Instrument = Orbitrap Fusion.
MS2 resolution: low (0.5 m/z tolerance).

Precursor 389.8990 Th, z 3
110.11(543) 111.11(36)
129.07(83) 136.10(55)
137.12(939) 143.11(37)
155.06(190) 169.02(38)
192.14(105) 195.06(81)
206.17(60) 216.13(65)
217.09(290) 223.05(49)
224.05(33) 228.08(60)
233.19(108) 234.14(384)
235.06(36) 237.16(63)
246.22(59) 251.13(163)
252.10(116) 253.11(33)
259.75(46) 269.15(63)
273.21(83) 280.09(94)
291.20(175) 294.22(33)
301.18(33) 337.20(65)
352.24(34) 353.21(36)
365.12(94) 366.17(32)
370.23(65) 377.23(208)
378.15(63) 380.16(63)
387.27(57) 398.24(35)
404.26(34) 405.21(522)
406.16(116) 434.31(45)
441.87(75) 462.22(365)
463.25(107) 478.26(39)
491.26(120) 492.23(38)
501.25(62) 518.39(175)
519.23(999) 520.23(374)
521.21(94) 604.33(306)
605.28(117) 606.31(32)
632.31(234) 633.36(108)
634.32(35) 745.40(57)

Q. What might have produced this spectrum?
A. EGVHGGLINK[Label:13C(6)15N(2)]K[Label:13C(6)15N(2)]
Match probability: 99%
Alternative assignments: none

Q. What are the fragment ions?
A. 110.11 = immonium H, 137.12 = y1-H2O, 155.06 = y1, 169.02 = b2-H2O, 273.21 = y2-H2O, 291.20 = y2, 387.27 = y3-H2O, 405.21 = y3, 406.16 = y3 isotope, 441.87 = y8++, 462.22 = b5-H2O, 463.25 = b5-H2O isotope, 491.26 = y9++, 518.39 = y4, 632.31 = b7-H2O, 633.36 = b7-H2O isotope

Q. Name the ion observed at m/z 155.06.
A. The ion at m/z 155.06 is y1, corresponding to the last residue (K), charge 1+.

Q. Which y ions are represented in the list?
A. y1, y2, y3, y4, y8 and y9.

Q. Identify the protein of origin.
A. Profilin-1 (PFN1, P07737), residues 117 to 127.